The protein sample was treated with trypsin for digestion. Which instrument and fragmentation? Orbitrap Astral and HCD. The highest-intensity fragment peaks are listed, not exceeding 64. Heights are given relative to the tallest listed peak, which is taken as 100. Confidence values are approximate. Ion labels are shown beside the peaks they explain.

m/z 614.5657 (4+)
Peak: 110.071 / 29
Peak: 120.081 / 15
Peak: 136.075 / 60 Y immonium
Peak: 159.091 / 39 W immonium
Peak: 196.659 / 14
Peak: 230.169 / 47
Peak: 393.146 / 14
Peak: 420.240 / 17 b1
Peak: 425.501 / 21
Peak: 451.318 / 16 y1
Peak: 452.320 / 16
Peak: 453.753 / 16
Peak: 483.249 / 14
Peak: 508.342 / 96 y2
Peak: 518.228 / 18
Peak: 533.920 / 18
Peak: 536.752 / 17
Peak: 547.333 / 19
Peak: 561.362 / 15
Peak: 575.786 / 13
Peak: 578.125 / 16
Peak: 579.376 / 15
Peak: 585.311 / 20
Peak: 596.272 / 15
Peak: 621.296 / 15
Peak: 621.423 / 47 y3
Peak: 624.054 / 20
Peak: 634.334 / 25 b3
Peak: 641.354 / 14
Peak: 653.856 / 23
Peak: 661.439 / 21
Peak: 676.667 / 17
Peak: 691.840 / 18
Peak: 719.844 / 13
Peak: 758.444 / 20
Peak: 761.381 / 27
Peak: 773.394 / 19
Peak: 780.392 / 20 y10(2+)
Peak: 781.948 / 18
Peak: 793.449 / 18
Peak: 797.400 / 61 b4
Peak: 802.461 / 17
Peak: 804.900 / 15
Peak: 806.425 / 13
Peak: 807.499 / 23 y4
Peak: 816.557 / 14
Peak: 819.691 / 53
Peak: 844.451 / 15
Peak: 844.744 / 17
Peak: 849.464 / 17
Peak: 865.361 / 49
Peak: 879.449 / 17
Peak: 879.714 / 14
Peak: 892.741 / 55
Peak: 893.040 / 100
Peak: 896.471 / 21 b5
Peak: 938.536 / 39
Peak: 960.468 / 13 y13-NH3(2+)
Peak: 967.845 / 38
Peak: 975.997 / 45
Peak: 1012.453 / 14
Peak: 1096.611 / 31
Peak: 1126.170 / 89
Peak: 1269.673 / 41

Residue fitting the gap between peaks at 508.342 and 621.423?
Peak-to-peak difference 113.081; matches leucine or isoleucine (L/I), residue mass 113.084.

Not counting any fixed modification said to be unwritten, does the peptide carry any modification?
Yes, it carries a TMTpro tag on the N-terminus, carbamidomethylation on C6 and a TMTpro tag on K15.

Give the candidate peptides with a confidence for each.
[+304.2071]-DVDYVC[+57.0215]ISDNYWLGK[+304.2071]
Assignment confidence: 99%

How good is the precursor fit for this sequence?
Error -2.0 ppm vs. calculated m/z 614.5669.

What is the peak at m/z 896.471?
mz=896.471; ion=b5; description=the first 5 residues (DVDYV), charge 1+